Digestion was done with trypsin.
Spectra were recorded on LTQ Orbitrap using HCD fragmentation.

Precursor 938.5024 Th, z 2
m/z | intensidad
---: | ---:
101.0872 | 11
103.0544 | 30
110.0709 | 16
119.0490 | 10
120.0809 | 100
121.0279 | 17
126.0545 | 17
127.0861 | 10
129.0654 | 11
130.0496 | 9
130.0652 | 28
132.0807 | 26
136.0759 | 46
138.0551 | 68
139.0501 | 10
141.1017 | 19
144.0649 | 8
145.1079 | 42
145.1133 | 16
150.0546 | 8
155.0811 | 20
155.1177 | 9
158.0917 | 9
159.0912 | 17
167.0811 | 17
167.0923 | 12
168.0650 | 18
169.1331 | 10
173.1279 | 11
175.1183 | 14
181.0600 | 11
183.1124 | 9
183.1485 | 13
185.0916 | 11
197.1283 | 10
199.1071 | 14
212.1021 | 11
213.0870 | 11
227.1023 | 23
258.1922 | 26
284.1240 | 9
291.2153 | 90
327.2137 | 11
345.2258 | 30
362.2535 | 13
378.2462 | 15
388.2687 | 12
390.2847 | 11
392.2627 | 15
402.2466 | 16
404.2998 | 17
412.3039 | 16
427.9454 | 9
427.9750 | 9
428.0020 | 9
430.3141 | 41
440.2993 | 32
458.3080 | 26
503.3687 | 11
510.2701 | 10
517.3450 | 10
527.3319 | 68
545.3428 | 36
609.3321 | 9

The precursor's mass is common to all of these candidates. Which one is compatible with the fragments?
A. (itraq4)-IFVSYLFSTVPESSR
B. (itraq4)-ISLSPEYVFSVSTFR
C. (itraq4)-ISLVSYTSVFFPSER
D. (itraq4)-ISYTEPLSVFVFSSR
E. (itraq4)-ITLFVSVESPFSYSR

Option B. How many b and y ions match? 2 for A, 7 for B, 4 for C, 4 for D and 2 for E.

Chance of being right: 0.99
Peak assignments: {"120.08": "imm(F)", "136.08": "imm(Y)", "145.11": "intact tag", "158.09": "y1-NH3", "175.12": "y1", "258.19": "b1", "327.21": "b2-H2O", "345.23": "b2", "430.31": "a3", "440.30": "b3-H2O", "458.31": "b3", "510.27": "y4", "517.35": "a4", "527.33": "b4-H2O", "545.34": "b4", "609.33": "y5"}